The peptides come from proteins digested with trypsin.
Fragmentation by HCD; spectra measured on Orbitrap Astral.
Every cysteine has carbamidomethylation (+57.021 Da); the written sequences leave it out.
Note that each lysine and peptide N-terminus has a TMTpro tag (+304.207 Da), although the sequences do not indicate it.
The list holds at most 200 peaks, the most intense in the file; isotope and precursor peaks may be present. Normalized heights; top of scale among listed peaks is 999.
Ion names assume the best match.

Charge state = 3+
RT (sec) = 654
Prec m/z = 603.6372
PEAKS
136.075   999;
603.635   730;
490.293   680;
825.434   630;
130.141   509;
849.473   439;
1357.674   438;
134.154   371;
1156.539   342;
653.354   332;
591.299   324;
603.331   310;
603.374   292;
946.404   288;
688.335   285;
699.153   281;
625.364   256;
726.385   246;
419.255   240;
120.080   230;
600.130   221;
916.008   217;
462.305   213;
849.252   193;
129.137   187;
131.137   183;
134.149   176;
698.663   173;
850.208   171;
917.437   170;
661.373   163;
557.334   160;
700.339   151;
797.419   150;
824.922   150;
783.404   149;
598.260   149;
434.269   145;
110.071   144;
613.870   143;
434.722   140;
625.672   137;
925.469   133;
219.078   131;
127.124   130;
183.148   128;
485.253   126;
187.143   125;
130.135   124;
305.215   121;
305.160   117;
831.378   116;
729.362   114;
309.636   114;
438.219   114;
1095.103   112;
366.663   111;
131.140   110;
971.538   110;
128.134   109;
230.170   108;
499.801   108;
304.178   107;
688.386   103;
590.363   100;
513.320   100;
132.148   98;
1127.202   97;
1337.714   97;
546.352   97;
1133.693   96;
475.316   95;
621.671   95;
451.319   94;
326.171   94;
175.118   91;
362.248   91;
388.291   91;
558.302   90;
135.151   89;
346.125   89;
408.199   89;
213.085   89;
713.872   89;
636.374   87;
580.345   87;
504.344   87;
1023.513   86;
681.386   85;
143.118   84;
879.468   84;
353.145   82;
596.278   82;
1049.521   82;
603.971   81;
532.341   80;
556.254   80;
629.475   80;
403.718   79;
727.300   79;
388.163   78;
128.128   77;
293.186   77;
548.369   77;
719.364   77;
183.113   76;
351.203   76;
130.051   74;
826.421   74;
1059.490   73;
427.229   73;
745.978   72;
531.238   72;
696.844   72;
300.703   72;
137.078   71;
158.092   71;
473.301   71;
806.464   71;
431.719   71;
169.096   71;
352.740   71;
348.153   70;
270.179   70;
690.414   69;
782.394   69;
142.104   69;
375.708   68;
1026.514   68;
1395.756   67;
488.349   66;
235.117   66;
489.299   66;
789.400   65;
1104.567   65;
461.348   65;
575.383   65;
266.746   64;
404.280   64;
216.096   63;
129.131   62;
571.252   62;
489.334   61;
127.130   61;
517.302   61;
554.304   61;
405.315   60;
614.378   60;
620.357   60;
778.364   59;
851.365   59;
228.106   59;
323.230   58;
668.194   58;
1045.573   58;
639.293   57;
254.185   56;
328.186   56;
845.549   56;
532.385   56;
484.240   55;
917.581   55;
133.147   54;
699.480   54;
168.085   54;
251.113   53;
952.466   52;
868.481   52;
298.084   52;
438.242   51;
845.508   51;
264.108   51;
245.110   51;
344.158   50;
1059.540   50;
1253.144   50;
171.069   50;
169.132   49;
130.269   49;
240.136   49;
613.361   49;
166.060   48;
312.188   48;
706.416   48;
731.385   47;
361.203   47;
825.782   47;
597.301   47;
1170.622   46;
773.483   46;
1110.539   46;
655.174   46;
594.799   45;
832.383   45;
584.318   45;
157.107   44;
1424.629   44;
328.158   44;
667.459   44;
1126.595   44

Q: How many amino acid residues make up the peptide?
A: 12 residues in total.

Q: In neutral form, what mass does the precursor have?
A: 1807.890 Da, the result of (m/z minus 1.00728) times 3.

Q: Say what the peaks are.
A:
- y1 +R, 175.118
- y3 +YF, 485.253
- y5 +SQ, 700.339
- y6 +M, 831.378
- y7 +D, 946.404
- y8 +L, 1059.490
- y9 +P, 1156.539
- b1 +N, 419.255
- b2 +A, 490.293
- b3 +Y, 653.354
- y1-18, 157.107
- y1-17, 158.092
- y2-17, 305.160
- y4-17, 596.278
- a3, 625.364
- parent(3+), 603.635
- internal PLD, 326.171
- F immonium, 120.080
- Y immonium, 136.075
- cleaved tag, 305.215
- tag reporter, 127.124
- tag reporter, 127.130
- tag reporter, 128.128
- tag reporter, 128.134
- tag reporter, 129.131
- tag reporter, 129.137
- tag reporter, 130.135
- tag reporter, 130.141
- tag reporter, 131.137
- tag reporter, 131.140
- tag reporter, 132.148
- tag reporter, 133.147
- tag reporter, 134.149
- tag reporter, 134.154
- tag reporter, 135.151
- Y immonium isotope, 137.078
- parent(3+) isotope, 603.971
- y6 isotope, 832.383

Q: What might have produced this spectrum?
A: NAYPLDMSQYFR 0.99

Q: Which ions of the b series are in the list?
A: b1, b2 and b3.